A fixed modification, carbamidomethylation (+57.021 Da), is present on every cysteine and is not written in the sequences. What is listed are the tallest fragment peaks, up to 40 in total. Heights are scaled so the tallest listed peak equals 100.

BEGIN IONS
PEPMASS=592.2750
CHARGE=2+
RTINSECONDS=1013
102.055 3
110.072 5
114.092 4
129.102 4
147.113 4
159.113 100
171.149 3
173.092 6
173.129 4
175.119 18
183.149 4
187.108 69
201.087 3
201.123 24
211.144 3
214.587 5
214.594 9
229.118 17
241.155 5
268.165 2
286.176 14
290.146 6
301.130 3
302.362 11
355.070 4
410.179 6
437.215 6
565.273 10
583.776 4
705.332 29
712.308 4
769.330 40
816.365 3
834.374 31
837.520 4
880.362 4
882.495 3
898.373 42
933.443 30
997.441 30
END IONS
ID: SVVEGM(ox)QFDR - secure
Elemental formula: C49H78N14O18S
Intensity explained: 83%
Bonds covered: 8 of 9
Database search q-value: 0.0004
Protein: Chaperonin GroEL (groEL, Q5ZXP3)
Precursor neutral mass: 1182.535 Da
Annotation:
159.113 a2
187.108 b2
898.373 y7
769.330 y6
834.374 y7-CH4SO
997.441 y8
933.443 y8-CH4SO
705.332 y6-CH4SO
201.123 internal VE-CO
175.119 y1
229.118 internal VE
286.176 b3
565.273 y4
290.146 y2
437.215 y3
880.362 y7-H2O
712.308 y5
102.055 immonium E
268.165 b3-H2O

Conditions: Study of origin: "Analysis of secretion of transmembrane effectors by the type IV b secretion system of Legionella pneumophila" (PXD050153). Organism of origin: Legionella pneumophila. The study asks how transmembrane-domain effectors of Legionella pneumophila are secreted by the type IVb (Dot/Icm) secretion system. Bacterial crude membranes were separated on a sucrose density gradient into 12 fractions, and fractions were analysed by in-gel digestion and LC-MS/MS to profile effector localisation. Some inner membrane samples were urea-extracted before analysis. The peptides come from proteins digested with trypsin. Note that the data were acquired on Q Exactive with HCD fragmentation.